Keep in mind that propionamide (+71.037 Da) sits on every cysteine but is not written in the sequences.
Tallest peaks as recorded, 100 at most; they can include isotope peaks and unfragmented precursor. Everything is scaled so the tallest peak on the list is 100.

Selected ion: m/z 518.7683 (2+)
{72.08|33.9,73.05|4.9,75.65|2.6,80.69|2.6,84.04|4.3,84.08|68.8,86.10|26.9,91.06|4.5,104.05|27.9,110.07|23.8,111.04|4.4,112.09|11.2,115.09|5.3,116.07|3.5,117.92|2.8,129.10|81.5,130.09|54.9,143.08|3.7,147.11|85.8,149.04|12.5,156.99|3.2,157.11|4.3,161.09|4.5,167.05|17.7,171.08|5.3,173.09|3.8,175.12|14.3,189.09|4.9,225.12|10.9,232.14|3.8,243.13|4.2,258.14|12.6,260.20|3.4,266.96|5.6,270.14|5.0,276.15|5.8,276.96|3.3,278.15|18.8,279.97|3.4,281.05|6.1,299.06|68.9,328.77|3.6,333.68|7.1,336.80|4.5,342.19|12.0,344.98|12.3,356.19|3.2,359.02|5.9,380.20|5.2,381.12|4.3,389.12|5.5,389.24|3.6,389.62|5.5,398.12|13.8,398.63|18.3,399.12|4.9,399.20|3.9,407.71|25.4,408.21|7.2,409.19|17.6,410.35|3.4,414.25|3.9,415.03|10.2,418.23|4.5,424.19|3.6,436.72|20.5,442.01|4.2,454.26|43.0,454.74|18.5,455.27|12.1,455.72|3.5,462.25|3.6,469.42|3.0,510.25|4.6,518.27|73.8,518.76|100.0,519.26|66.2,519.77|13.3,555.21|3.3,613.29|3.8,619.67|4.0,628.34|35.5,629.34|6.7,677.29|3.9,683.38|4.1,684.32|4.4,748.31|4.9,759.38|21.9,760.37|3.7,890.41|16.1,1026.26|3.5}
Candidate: RKEVDMMK
Probability correct: 95%
Close rivals: none close
Elemental formula: C42H77N13O13S2 | Mass error: +1.5 ppm | Explained intensity: 50% | Bond coverage: 4 of 7 | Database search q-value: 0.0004 | Protein: N(G),N(G)-dimethylarginine dimethylaminohydrolase 1 (DDAH1, O94760) | Taxon: Homo sapiens | Neutral mass: 1035.522 Da | Stretches of unproven order: R1-E3, V4-D5
Ion assignments:
m/z 72.08: V immonium
m/z 84.04: E-H2O immonium
m/z 84.08: K-NH3 immonium
m/z 104.05: M immonium
m/z 112.09: R-NH3 immonium
m/z 129.10: y1-H2O
m/z 130.09: y1-NH3
m/z 147.11: y1
m/z 278.15: y2
m/z 380.20: b6 2+
m/z 409.19: y3
m/z 414.25: b3
m/z 510.25: p-NH3 2+
m/z 518.76: p 2+
m/z 519.26: p 2+ iso1
m/z 519.77: p 2+ iso2
m/z 628.34: b5
m/z 629.34: b5 iso1
m/z 759.38: b6
m/z 890.41: b7

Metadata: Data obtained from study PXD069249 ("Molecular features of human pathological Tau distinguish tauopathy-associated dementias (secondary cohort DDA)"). Material from Homo sapiens was analysed. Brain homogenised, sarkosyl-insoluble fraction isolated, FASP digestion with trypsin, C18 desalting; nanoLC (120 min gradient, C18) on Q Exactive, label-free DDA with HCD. Experimental condition: material: brain tissue, Brodmann area 39; extract: sarkosyl-insoluble fraction; clinical group: corticobasal degeneration. Cleavage enzyme: trypsin. MS2 spectra: HCD, acquired on Q Exactive HF.